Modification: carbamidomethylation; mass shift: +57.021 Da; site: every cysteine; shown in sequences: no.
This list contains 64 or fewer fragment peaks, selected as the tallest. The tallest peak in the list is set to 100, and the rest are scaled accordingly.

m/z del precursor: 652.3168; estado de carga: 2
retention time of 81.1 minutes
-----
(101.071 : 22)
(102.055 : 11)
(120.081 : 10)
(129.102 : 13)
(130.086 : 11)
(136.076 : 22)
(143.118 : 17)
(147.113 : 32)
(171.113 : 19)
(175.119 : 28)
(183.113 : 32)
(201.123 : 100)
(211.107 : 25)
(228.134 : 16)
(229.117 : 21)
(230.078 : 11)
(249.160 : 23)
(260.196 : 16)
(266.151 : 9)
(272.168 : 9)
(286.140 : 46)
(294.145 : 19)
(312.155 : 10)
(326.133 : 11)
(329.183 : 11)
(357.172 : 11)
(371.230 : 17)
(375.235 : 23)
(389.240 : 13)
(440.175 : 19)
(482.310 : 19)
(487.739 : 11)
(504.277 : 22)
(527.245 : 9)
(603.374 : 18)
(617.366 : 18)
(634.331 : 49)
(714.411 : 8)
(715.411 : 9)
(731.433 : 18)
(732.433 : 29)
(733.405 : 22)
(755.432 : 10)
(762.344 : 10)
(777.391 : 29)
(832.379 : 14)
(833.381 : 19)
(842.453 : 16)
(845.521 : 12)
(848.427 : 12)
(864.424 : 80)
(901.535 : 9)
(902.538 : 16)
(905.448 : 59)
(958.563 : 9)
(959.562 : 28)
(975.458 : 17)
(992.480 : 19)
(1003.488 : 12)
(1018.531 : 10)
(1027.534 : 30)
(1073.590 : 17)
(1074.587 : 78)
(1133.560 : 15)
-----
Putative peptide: (pyro)-QTVQSCLETVR
Confidence: fairly high
Competing matches: (pyro)-QTVQSCIETVR [very low]
Precursor mass error: -3.6 ppm | Bonds covered: 7 of 10 | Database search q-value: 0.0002 | Order taken from the database: Q1-V3, T9-V10
Assignments (best match):
175.119,y1
375.235,y3
504.277,y4
617.366,y5
777.391,y6
864.424,y7
992.480,y8
312.155,b3
527.245,b5
975.458,y8-NH3
487.739,y8-H2O^2+
294.145,b3-H2O
329.183,internal-TVQ
101.071,Q immonium
102.055,E immonium
Likely interfering peptide: EVDGGLQTIEIK/2 at m/z 651.35, with y1 147.113, b2 229.117, y2 260.196, y3 389.240, y5 603.374, y6 731.433, y8 901.535

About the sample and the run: For digestion, trypsin was used. The peptide ions were fragmented by HCD; the mass spectrometer was Orbitrap Exploris 480.